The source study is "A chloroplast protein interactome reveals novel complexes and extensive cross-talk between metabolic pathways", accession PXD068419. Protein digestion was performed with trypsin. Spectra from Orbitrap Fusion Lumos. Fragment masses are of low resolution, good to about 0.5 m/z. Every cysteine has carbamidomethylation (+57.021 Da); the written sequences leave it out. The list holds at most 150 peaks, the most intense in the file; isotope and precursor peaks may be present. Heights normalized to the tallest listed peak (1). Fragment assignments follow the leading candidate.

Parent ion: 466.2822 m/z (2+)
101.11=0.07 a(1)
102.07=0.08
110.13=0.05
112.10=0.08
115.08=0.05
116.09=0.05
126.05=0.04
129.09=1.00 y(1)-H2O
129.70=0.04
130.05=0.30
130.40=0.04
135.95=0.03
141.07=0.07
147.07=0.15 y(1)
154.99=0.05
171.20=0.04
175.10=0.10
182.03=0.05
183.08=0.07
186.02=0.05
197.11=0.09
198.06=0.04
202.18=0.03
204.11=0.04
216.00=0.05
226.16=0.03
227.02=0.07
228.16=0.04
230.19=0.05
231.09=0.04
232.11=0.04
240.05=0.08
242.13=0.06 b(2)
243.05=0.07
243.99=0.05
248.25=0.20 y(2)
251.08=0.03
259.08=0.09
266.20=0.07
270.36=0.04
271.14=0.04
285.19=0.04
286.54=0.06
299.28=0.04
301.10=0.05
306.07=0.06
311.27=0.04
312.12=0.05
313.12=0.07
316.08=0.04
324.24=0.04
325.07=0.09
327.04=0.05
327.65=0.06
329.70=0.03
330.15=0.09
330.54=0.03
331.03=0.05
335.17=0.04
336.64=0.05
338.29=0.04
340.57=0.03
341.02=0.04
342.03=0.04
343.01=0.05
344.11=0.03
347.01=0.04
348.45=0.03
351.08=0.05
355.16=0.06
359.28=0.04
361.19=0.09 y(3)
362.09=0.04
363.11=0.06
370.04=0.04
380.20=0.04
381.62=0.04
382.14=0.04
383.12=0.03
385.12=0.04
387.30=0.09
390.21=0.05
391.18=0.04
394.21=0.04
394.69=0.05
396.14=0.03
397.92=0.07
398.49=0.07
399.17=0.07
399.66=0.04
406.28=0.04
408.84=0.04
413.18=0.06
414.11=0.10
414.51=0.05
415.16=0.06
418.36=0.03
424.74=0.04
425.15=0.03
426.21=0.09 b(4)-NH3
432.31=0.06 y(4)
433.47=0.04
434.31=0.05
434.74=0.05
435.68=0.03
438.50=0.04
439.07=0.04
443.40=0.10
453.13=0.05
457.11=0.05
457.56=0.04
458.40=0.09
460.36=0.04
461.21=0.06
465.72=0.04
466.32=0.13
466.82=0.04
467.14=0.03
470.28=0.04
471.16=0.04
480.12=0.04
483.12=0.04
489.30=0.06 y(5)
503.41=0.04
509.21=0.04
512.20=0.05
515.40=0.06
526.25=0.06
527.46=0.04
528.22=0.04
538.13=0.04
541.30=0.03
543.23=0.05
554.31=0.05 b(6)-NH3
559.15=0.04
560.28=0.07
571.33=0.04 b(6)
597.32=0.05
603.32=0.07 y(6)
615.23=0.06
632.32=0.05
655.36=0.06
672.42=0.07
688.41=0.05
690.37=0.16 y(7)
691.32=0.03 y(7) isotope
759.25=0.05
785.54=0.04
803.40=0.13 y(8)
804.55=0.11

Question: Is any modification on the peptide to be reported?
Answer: No, none.

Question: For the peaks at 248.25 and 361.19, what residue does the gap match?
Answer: A difference of 112.94 is observed; it matches leucine or isoleucine (L/I), residue mass 113.08.

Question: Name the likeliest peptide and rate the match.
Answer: KLSNGALTK (99%)

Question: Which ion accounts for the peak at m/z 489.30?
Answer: m/z 489.30 is due to y(5), that is, the last 5 residues (GALTK), charge 1+.

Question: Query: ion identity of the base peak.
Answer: You are looking at y(1)-H2O at m/z 129.09, which corresponds to the last residue (K), charge 1+ after loss of water.

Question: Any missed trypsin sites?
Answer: 1 (after K1).